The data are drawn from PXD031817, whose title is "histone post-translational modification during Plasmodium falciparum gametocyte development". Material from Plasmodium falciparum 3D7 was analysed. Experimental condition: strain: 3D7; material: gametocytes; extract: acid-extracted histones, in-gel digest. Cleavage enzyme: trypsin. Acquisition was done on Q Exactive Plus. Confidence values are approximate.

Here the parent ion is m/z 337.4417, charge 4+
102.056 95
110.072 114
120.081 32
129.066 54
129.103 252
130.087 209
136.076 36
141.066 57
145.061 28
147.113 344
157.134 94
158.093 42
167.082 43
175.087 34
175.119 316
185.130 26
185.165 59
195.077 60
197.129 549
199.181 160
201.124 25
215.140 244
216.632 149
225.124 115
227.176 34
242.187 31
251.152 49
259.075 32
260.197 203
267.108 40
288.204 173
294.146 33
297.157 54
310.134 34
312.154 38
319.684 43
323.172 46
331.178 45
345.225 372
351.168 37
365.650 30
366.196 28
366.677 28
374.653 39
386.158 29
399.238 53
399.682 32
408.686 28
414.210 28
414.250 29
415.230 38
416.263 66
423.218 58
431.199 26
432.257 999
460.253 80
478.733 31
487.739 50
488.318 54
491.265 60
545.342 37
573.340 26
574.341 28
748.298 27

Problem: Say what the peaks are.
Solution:
147.113,y1 +K
260.197,y2 +I
227.176,b2 +LL
366.196,b6^2
423.218,b7^2 +N
487.739,b8^2 +E
129.103,y1-H2O
130.087,y1-NH3
242.187,y2-H2O
414.210,b7-H2O^2
478.733,b8-H2O^2
199.181,a2
102.056,immonium E
110.072,immonium H

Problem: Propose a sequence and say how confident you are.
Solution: LLHEHTNEIIK (very high)

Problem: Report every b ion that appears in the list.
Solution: b2, b6, b7 and b8.

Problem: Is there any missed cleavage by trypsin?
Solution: Missed sites: 0.

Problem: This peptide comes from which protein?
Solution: NADH:ubiquinone reductase (non-electrogenic) (PF3D7_0915000, Q8I302), residues 362 to 372.

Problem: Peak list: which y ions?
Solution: y1 and y2.